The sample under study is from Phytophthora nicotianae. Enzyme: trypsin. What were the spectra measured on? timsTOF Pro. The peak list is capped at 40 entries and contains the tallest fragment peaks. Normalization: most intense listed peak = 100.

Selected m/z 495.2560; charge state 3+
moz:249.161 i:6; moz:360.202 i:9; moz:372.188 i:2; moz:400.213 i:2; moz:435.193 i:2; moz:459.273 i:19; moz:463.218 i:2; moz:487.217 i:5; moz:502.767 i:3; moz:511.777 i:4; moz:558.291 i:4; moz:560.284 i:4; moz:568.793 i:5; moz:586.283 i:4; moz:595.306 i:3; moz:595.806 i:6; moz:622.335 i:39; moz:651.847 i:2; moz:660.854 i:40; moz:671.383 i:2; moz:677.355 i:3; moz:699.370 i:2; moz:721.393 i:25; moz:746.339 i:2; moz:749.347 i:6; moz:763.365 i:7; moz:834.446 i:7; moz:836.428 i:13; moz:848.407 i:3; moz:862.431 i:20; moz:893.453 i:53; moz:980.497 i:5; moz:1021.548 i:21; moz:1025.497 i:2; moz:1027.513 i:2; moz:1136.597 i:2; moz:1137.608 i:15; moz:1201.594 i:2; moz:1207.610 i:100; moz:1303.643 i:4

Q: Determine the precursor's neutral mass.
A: The neutral mass is 1482.746 Da, from (m/z − 1.00728) × 3.

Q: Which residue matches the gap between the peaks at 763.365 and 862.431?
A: Difference 99.066, in line with valine (V) (residue mass 99.068).

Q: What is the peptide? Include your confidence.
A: YLADKGDVYVNAR - very strong

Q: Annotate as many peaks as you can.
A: 1207.610 (y(11)), 893.453 (y(8)), 660.854 (y(12)^2+), 622.335 (y(5)), 721.393 (y(6)), 1021.548 (y(9)), 862.431 (b(8)), 459.273 (y(4)), 836.428 (y(7)), 360.202 (y(3)), 763.365 (b(7)), 249.161 (a(2)), 568.793 (y(10)^2+), 560.284 (y(10)-17^2+), 595.306 (y(11)-18^2+), 502.767 (y(9)-17^2+), 435.193 (internal GDVY), 463.218 (b(4)), 746.339 (b(7)-17), 1025.497 (b(9)), 372.188 (internal ADKG), 651.847 (y(12)-18^2+)

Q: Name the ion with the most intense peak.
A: Peak at m/z 1207.610, assigned y(11): the last 11 residues (ADKGDVYVNAR), charge 1+.

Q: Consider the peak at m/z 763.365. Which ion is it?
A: m/z 763.365 corresponds to b(7), i.e. the first 7 residues (YLADKGD), charge 1+.